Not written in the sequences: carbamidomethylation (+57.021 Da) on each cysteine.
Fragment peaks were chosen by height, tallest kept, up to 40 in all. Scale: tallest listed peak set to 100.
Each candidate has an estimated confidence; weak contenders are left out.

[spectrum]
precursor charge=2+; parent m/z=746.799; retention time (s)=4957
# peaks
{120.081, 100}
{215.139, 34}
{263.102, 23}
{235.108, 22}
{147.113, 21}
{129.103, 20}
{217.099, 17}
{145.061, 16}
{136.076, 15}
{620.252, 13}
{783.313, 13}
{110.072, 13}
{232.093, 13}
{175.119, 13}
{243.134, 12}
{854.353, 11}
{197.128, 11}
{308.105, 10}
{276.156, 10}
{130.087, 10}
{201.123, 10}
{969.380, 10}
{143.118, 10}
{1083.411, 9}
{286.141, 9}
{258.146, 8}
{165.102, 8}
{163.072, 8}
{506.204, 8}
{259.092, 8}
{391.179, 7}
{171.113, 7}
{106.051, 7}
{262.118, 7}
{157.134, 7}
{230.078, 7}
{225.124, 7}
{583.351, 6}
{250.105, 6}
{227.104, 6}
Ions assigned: 120.081 imm(F), 129.103 y1-18, 130.087 y1-17, 136.076 imm(Y), 147.113 y1, 230.078 internal ND, 235.108 a2, 258.146 y2-18, 262.118 internal FN, 263.102 b2, 276.156 y2, 391.179 y3, 506.204 y4, 620.252 y5, 783.313 y6, 854.353 y7, 969.380 y8, 1083.411 y9
Peptide: FDFNDAYNDDEK
Chance of being right: 0.99
Chemical formula: C65H85N15O26; Matched intensity: 57%; Bond coverage: 10 of 11; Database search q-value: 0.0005; From protein: Cuticle collagen bli-1 (bli-1, Q09457); Protein's organism: Caenorhabditis elegans; Stretches of unproven order: F1-D2

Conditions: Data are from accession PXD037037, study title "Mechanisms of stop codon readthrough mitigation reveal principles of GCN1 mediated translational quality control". Species listed for the study: Caenorhabditis elegans and Homo sapiens. Digestion of the proteins employed trypsin. The mass spectrometer used was Q Exactive HF, with HCD as the fragmentation method.